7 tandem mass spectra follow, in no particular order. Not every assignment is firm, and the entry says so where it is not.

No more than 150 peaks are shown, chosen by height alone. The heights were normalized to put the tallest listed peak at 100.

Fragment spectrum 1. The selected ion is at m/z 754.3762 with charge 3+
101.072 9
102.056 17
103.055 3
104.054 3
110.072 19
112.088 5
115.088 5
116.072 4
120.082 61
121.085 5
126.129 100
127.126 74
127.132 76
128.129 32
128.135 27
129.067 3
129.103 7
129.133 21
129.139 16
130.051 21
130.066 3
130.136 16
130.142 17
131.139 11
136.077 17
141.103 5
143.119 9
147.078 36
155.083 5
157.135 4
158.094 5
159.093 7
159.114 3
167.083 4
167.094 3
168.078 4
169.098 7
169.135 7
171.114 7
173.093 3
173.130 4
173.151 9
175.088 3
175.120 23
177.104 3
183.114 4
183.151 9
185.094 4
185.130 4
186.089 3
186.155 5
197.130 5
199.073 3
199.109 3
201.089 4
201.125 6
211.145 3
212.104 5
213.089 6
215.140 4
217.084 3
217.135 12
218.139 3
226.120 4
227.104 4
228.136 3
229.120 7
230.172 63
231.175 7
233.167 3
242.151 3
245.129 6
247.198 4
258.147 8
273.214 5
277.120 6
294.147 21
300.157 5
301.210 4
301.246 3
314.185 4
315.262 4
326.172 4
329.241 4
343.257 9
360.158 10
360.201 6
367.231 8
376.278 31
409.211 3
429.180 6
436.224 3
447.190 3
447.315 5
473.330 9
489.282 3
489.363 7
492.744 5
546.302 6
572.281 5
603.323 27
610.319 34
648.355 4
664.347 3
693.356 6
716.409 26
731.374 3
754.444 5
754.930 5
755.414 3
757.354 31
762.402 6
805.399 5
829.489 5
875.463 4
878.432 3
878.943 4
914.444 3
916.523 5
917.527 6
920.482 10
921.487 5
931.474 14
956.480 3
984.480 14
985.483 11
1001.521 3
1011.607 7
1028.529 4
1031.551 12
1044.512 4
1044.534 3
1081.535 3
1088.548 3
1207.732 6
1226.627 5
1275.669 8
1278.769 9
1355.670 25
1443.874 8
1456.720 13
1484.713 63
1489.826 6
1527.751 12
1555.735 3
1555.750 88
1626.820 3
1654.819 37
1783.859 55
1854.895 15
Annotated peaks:
147.08: y1
294.15: y2
648.36: b3
931.47: b6
1028.53: b7
1226.63: b9
1355.67: b10
1484.71: b11
1555.75: b12
1654.82: b13
1783.86: b14
1854.90: b15
129.07: y1-H2O
277.12: y2-NH3
914.44: b6-NH3
1456.72: a11
1527.75: a12
1626.82: a13
300.16: EAV internal
101.07: Q immonium
102.06: E immonium
104.05: M immonium
112.09: R-NH3 immonium
120.08: F immonium
230.17: cleaved tag
126.13: reporter ion
127.13: reporter ion
127.13: reporter ion
128.13: reporter ion
128.14: reporter ion
129.13: reporter ion
129.14: reporter ion
130.14: reporter ion
130.14: reporter ion
131.14: reporter ion
121.09: F immonium isotope
231.18: cleaved tag isotope
Best candidate: (+229.16)-MMRPGEPPTEEAVEALFQ
Reliability: firm
Competing matches: none close
Elemental formula: C96[13C]4H158N23[15N]O31S2
Protein match: DNA-directed RNA polymerase subunit beta (rpoB, Q0K606)
Protein positions: 373-390
Organism: Cupriavidus necator
Residues the ladder does not order: M1-R3, P4-E6, P8-T9

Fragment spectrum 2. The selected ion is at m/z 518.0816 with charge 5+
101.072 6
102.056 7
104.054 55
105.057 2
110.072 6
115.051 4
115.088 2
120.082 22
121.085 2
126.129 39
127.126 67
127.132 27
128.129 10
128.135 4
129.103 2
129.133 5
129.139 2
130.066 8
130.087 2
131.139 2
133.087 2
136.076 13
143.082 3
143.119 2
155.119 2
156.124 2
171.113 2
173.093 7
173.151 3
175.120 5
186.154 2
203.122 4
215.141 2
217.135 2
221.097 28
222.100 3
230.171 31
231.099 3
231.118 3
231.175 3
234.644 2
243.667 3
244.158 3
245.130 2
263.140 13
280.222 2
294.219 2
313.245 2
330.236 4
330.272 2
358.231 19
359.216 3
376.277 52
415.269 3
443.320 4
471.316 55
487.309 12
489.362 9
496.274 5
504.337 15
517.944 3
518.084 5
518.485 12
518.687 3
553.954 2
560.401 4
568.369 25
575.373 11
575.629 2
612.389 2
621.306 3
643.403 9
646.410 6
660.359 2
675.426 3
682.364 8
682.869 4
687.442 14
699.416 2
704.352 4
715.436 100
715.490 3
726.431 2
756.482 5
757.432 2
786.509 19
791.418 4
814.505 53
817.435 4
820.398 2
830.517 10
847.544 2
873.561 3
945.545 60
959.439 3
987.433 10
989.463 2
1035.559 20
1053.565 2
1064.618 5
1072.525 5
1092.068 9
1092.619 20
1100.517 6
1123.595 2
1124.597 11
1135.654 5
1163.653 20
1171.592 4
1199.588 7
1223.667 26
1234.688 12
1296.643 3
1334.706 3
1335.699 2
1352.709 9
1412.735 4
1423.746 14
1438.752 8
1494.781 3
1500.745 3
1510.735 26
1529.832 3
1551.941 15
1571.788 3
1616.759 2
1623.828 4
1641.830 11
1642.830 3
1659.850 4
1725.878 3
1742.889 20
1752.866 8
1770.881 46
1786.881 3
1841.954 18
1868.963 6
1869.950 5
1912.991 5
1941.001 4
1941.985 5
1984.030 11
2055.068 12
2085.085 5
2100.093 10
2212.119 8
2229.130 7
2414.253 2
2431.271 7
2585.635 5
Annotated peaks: nothing assigned
Best candidate: no confident match

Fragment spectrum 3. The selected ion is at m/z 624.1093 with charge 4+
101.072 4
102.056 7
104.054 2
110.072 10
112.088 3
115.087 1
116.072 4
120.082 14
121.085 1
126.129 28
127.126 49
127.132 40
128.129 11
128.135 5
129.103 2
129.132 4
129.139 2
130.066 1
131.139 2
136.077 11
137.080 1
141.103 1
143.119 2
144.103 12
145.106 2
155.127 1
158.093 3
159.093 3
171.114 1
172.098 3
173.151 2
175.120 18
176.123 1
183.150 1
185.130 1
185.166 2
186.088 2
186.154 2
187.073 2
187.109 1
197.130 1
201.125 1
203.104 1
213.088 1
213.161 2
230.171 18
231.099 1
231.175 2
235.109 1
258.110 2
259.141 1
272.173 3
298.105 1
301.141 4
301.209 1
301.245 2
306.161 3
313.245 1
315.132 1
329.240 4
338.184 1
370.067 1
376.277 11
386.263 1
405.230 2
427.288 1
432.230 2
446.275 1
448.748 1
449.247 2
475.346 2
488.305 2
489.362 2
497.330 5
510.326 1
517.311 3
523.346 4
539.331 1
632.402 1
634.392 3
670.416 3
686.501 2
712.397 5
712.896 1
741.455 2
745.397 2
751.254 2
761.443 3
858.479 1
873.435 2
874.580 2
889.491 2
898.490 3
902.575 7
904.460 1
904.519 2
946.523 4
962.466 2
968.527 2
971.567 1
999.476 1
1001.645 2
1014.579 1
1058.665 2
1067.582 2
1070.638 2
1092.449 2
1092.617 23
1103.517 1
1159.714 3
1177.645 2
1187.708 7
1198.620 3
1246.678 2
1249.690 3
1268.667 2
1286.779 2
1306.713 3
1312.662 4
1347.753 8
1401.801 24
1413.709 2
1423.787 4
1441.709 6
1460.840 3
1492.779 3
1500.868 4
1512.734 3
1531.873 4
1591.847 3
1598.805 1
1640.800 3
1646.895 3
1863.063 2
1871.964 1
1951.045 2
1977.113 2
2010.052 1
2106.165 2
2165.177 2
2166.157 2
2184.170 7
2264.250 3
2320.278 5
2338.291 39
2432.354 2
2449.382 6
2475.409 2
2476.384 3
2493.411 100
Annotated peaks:
175.12: y1
446.28: y4
517.31: y5
745.40: y7
858.48: y8
971.57: y9
1070.64: y10
1306.71: y12
1492.78: y14
1591.85: y15
904.46: y17++
2165.18: y18
329.24: b1
686.50: b2
902.58: b4
1001.65: b5
1058.67: b6
1187.71: b7
1286.78: b8
1423.79: b9
712.40: b9++
1863.06: b13
1977.11: b14
158.09: y1-NH3
259.14: y2-NH3
301.25: a1
874.58: a4
1159.71: a7
2493.41: precursor
102.06: E immonium
112.09: R-NH3 immonium
230.17: cleaved tag
126.13: reporter ion
127.13: reporter ion
127.13: reporter ion
128.13: reporter ion
128.14: reporter ion
129.13: reporter ion
129.14: reporter ion
131.14: reporter ion
176.12: y1 isotope
231.18: cleaved tag isotope
712.90: b9++ isotope
Best candidate: (+229.16)-VK(+229.16)SEVGEVDVLINNAGITR with a sodium ion in place of a proton (+21.982 Da) (unlocalised)
Reliability: good
Competing matches: none close
Protein match: Acetoacetyl-CoA reductase (phaB, P14697)
Protein positions: 75-93
Organism: Cupriavidus necator

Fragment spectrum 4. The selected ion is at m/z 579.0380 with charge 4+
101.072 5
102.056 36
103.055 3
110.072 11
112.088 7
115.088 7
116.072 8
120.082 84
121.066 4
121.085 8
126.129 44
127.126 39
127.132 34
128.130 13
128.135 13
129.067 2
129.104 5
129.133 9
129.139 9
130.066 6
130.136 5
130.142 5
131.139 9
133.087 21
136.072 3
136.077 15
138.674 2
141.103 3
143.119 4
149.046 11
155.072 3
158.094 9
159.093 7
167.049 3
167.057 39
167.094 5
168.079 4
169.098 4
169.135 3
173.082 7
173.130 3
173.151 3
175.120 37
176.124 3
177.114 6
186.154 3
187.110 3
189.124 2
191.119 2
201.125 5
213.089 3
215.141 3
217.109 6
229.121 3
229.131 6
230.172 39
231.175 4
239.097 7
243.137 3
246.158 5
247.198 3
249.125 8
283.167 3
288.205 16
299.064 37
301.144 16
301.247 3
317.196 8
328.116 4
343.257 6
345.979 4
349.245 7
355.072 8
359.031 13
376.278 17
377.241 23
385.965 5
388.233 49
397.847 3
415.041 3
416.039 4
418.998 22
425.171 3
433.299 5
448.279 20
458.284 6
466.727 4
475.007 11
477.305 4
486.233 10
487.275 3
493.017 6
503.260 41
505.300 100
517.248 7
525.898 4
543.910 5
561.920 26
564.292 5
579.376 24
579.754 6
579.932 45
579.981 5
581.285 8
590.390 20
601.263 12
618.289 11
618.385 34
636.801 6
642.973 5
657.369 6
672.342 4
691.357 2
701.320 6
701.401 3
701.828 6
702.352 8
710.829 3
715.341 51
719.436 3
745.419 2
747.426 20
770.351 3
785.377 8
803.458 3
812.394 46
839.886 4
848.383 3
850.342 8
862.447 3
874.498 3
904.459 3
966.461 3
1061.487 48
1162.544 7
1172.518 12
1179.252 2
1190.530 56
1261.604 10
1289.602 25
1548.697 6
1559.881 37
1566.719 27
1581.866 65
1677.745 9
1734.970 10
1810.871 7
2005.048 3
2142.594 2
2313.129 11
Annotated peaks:
175.12: y1
246.16: y2
317.20: y3
388.23: y4
503.26: y5
618.29: y6
715.34: y7
812.39: y8
691.36: y13++
848.38: y15++
377.24: b1
448.28: b2
505.30: b3
618.39: b4
785.38: b5
1061.49: b7
1190.53: b8
1289.60: b9
158.09: y1-NH3
229.13: y2-NH3
486.23: y5-NH3
601.26: y6-NH3
1677.75: y15-H2O
1172.52: b8-H2O
349.25: a1
477.31: a3
590.39: a4
1162.54: a8
1261.60: a9
2313.13: precursor
101.07: AG-CO internal
129.07: AG internal
201.13: EV-CO internal
213.09: PD internal
229.12: EV internal
328.12: PDD internal
425.17: PPDD internal
102.06: E immonium
112.09: R-NH3 immonium
120.08: F immonium
230.17: cleaved tag
126.13: reporter ion
127.13: reporter ion
127.13: reporter ion
128.13: reporter ion
128.14: reporter ion
129.13: reporter ion
129.14: reporter ion
130.14: reporter ion
130.14: reporter ion
131.14: reporter ion
121.09: F immonium isotope
176.12: y1 isotope
231.18: cleaved tag isotope
Best candidate: (+229.16)-FAGLEFEEVLVPPDDAAAR with a calcium ion in place of two protons (+37.947 Da); the site is not settled
Reliability: good
Competing matches: none close
Protein match: Glutathione S-transferase (H16_A2861, Q0K7T3)
Protein positions: 26-44
Organism: Cupriavidus necator

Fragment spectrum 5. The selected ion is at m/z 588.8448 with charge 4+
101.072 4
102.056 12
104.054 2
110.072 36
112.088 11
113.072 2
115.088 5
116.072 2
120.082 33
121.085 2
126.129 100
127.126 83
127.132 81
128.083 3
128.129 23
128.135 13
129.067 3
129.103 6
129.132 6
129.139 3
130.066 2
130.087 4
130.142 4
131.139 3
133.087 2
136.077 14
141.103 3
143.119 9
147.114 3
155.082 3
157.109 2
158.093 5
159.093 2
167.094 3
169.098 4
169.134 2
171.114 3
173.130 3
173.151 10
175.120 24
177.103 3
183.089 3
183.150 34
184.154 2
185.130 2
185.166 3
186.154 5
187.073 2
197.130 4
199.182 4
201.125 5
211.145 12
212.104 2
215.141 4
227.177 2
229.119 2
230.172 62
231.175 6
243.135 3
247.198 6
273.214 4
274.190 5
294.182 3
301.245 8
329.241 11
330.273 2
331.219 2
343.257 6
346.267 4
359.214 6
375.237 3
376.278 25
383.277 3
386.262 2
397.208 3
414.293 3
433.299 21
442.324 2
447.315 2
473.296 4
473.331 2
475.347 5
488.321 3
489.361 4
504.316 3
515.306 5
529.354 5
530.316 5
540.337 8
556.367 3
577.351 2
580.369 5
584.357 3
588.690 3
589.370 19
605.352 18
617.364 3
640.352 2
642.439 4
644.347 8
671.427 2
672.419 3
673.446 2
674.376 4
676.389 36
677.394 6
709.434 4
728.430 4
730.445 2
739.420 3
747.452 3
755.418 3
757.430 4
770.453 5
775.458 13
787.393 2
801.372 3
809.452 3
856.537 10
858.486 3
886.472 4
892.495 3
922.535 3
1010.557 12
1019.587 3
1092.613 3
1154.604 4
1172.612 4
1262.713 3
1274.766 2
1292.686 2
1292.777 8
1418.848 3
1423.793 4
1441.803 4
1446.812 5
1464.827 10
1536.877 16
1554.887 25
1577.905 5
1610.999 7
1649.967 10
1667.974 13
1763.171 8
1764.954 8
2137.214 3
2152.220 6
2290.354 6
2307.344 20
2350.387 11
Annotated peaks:
376.28: y1
433.30: y2
580.37: y3
1292.78: y7
1464.83: y9
1577.91: y10
359.21: b1
605.35: b3
676.39: b4
775.46: b5
709.43: b9++
1446.81: y9-H2O
331.22: a1
530.32: GDK(+229.16) internal
101.07: Q immonium
102.06: E immonium
120.08: F immonium
230.17: cleaved tag
126.13: reporter ion
127.13: reporter ion
127.13: reporter ion
128.13: reporter ion
128.14: reporter ion
129.13: reporter ion
129.14: reporter ion
130.14: reporter ion
131.14: reporter ion
121.09: F immonium isotope
231.18: cleaved tag isotope
677.39: b4 isotope
Best candidate: (+229.16)-EFVAVLGDK(+229.16)P(+15.99)NQFGK(+229.16)
Reliability: fair
Competing matches: none close

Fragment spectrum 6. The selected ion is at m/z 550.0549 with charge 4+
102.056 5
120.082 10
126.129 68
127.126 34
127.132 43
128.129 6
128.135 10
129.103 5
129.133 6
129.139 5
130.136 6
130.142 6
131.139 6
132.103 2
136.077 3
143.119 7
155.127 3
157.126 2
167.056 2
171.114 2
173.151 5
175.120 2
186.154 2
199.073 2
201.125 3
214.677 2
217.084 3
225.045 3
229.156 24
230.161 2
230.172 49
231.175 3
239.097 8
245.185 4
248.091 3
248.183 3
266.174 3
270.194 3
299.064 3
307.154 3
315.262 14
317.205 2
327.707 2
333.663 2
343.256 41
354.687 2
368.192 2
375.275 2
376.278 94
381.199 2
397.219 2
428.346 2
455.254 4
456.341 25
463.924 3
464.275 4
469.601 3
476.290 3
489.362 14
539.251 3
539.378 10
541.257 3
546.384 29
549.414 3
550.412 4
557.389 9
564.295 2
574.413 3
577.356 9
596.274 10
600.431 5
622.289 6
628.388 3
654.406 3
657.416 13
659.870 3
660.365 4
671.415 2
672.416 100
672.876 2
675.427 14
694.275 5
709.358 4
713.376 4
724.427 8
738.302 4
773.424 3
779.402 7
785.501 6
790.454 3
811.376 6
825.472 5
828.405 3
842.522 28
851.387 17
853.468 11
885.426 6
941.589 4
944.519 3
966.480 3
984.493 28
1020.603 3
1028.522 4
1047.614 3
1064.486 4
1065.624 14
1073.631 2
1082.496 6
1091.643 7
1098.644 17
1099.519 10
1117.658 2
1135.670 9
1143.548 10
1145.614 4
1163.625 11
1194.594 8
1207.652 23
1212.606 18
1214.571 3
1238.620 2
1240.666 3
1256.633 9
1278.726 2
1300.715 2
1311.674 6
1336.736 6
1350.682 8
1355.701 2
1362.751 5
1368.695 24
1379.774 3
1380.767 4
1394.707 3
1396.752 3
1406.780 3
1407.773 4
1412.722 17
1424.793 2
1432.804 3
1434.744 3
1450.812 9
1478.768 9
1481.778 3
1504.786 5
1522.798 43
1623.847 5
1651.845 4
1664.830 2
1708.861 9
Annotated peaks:
376.28: y1
489.36: y2
245.19: y2++
546.38: y3
675.43: y4
790.45: y5
1143.55: y8
1256.63: y9
1355.70: y10
1412.72: y11
343.26: b1
456.34: b2
557.39: b3
672.42: b4
785.50: b5
842.52: b6
941.59: b7
1207.65: b9
1407.77: b11
1522.80: b12
1651.85: b13
1708.86: b14
657.42: y4-H2O
773.42: y5-NH3
1238.62: y9-H2O
1394.71: y11-H2O
539.38: b3-H2O
654.41: b4-H2O
1504.79: b12-H2O
315.26: a1
428.35: a2
1379.77: a11
1623.85: a13
143.12: LG-CO internal
171.11: LG internal
199.07: TD-H2O internal
201.13: VT internal
217.08: TD internal
102.06: E immonium
230.17: cleaved tag
126.13: reporter ion
127.13: reporter ion
127.13: reporter ion
128.13: reporter ion
128.14: reporter ion
129.13: reporter ion
129.14: reporter ion
130.14: reporter ion
130.14: reporter ion
131.14: reporter ion
231.18: cleaved tag isotope
1380.77: a11 isotope
Best candidate: (+229.16)-IITDLGVIDVTDEGLK(+229.16) plus a calcium ion in place of two protons (+37.947 Da), site not determined
Reliability: good
Competing matches: none close
Protein match: CoA transferase subunit B (H16_A1332, Q0KBZ9)
Protein positions: 175-190
Organism: Cupriavidus necator

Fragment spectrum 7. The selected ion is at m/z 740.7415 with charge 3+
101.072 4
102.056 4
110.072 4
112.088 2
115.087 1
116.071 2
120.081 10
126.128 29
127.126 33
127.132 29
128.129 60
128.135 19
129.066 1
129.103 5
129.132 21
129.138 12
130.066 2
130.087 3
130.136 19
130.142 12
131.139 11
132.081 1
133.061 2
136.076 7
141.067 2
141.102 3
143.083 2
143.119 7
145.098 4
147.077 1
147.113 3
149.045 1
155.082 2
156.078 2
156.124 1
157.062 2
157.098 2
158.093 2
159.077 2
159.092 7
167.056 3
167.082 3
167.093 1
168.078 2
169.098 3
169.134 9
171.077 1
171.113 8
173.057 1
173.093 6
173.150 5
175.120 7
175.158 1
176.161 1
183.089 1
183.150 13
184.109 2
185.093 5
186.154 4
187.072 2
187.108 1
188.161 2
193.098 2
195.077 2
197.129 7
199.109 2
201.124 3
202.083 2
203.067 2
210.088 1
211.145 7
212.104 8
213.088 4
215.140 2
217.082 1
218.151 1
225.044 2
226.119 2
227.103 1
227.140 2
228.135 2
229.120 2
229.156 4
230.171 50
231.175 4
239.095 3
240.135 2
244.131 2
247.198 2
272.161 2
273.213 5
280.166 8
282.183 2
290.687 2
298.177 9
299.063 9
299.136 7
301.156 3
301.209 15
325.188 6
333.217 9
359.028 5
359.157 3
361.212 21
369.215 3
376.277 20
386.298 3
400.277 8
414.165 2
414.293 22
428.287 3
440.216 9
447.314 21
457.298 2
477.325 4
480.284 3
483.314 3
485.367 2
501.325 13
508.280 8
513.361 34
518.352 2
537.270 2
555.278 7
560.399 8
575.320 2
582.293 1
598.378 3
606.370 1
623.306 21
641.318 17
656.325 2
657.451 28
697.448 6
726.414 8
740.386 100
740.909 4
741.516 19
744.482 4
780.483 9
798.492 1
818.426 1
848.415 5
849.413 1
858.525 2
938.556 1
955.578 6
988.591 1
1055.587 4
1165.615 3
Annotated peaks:
376.28: y1
447.31: y2
560.40: y3
657.45: y4
744.48: y5
858.53: y6
955.58: y7
171.11: b2
272.16: b3
369.22: b4
938.56: y7-NH3
143.12: a2
230.17: cleaved tag
126.13: reporter ion
127.13: reporter ion
127.13: reporter ion
128.13: reporter ion
128.14: reporter ion
129.13: reporter ion
129.14: reporter ion
130.14: reporter ion
130.14: reporter ion
131.14: reporter ion
231.18: cleaved tag isotope
Best candidate: AVTPVTAADPLNDPNSPLAK(+229.16)
Reliability: good
Competing matches: none close
Elemental formula: C95[13C]4H163N24[15N]O32
Protein match: Peptidoglycan-associated lipoprotein (opcL, Q0K7W6)
Protein positions: 44-63
Organism: Cupriavidus necator
Residues the ladder does not order: A1-V2, V5-D13

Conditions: This one is from Cupriavidus necator H16. The study examines how Cupriavidus necator H16 responds to nitrogen limitation, which induces PHA bioplastic production. Cells were grown 48 h in minimal gluconate medium with full or limited ammonium. They were compared by expression proteomics and by TMT-labelled thermal proteome profiling of intact cells across a heat gradient. Cleavage enzyme: trypsin. Mass spectrometer used: Q Exactive. Fragment peaks have been charge-reduced to 1+ wherever their charge could be determined.